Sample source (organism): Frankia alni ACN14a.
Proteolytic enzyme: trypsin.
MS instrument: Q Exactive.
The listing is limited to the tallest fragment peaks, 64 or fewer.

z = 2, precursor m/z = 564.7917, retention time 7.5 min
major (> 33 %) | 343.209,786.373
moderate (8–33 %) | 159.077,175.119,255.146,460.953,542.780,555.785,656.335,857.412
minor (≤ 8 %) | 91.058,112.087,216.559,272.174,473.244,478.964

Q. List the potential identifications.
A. TGASRPTDAPR
Confidence: firm

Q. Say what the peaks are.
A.
- 343.209: y3
- 786.373: b8
- 175.119: y1
- 656.335: y6
- 159.077: b2
- 555.785: prec-H2O^2+
- 255.146: y2-NH3
- 857.412: b9
- 112.087: R-NH3 immonium
- 473.244: b5
- 272.174: y2

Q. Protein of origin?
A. SSD domain-containing protein (FRAAL6779, Q0RAY7), residues 843 to 853.

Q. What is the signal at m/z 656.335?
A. Ion: y6. m/z: 656.335. Corresponds to the last 6 residues (PTDAPR), charge 1+.

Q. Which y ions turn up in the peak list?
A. y1, y2, y3 and y6.

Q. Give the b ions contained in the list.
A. b2, b5, b8 and b9.